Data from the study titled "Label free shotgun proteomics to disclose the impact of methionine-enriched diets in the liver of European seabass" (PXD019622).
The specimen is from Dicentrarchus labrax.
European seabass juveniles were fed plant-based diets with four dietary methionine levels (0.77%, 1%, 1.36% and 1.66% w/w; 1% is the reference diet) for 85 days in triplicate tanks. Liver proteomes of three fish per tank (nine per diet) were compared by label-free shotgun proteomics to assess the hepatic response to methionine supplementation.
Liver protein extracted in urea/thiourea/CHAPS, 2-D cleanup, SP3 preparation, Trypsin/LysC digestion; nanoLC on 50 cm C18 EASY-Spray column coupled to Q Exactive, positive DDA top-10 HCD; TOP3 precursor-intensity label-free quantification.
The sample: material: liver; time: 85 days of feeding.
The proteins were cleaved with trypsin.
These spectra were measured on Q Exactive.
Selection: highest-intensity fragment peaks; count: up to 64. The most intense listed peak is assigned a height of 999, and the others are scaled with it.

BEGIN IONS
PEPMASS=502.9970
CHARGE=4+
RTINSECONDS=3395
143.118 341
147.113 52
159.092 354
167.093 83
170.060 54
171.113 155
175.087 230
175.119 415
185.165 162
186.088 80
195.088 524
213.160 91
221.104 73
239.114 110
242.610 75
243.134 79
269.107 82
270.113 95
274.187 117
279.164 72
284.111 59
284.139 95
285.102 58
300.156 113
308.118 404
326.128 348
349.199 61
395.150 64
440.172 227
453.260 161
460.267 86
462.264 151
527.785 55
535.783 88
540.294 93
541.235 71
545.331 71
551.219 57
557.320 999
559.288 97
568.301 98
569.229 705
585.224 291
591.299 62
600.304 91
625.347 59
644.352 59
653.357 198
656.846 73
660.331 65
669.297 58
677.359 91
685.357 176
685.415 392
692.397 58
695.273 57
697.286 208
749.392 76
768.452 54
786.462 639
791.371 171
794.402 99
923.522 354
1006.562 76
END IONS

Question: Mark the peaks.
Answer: 175.119 (y1 +R) | 274.187 (y2 +V) | 460.267 (y3 +W) | 557.320 (y4 +P) | 279.164 (y4++) | 685.415 (y5 +K) | 786.462 (y6 +T) | 923.522 (y7 +H) | 462.264 (y7++) | 535.783 (y8++ +M[Oxidation]) | 600.304 (y9++ +E) | 656.846 (y10++ +L) | 685.357 (y11++ +G) | 749.392 (y13++ +GA) | 195.088 (b2 +HG) | 326.128 (b3 +M) | 569.229 (b5 +WG) | 697.286 (b7 +AG) | 540.294 (y4-NH3) | 768.452 (y6-H2O) | 453.260 (y7-H2O++) | 1006.562 (y8-CH4SO) | 568.301 (y9-CH4SO++) | 591.299 (y9-H2O++) | 653.357 (y11-CH4SO++) | 308.118 (b3-H2O) | 551.219 (b5-H2O) | 167.093 (a2) | 541.235 (a5) | 669.297 (a7) | 143.118 (int(GL-CO)) | 171.113 (int(GL)) | 186.088 (int(GAG)) | 221.104 (int(HT-H2O)) | 239.114 (int(HT)) | 243.134 (int(LE)) | 284.139 (int(PW)) | 285.102 (int(M[Oxidation]H)) | 300.156 (int(GLE)) | 159.092 (imm(W))

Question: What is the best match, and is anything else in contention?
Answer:
* HGMWGAGLEM[Oxidation]HTKPWVR [99%]

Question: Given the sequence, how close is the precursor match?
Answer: The theoretical value, m/z 502.9963, yields a relative error of +1.4 ppm.